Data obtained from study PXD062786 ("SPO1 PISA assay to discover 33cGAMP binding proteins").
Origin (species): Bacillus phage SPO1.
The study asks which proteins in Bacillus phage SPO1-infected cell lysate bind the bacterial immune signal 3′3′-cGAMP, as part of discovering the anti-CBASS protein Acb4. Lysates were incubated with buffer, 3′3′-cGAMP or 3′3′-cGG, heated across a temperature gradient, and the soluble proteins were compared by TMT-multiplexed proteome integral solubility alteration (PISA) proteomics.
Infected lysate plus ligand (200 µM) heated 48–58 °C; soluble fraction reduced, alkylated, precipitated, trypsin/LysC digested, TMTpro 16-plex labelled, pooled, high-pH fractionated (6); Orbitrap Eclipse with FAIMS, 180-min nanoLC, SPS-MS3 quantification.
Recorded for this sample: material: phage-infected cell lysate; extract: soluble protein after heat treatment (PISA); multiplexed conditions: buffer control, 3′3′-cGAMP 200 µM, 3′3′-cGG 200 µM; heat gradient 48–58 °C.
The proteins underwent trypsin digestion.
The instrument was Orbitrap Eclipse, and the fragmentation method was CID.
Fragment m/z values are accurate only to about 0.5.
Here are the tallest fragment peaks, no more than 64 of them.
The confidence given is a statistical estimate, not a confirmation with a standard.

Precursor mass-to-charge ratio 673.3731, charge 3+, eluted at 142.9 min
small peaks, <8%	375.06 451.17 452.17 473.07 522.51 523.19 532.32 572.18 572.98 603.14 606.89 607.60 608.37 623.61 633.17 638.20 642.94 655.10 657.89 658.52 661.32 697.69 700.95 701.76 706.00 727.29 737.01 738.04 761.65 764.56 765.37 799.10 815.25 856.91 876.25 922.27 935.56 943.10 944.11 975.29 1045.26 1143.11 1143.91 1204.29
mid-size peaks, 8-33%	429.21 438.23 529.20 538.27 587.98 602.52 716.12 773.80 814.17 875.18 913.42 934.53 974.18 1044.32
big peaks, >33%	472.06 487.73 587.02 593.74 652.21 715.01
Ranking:
1. [TMTpro]-LDQTIVTEVQDPSLR (0.99)
Chemical formula: C81[13C]7H149N21[15N]2O30
Monoisotopic mass: 2017.1016 Da
Mass error: -2.1 ppm
Intensity explained: 77%
Measured neutral mass: 2017.097 Da
Peak annotations:
m/z 375.06: y3
m/z 438.23: b5^2+
m/z 472.06: y4
m/z 473.07: y4 isotope
m/z 487.73: b6^2+
m/z 522.51: y9^2+
m/z 529.20: b7-H2O^2+
m/z 538.27: b7^2+
m/z 572.18: y10^2+
m/z 587.02: y5
m/z 587.98: y5 isotope
m/z 593.74: b8-H2O^2+
m/z 602.52: b8^2+
m/z 633.17: a3
m/z 652.21: b9^2+
m/z 661.32: b3
m/z 715.01: y6
m/z 773.80: b11^2+
m/z 814.17: y7
m/z 815.25: y7 isotope
m/z 875.18: b5
m/z 876.25: b5 isotope
m/z 913.42: b14-H2O^2+
m/z 922.27: b14^2+
m/z 943.10: y8
m/z 974.18: b6
m/z 975.29: b6 isotope
m/z 1044.32: y9
m/z 1045.26: y9 isotope
m/z 1204.29: b8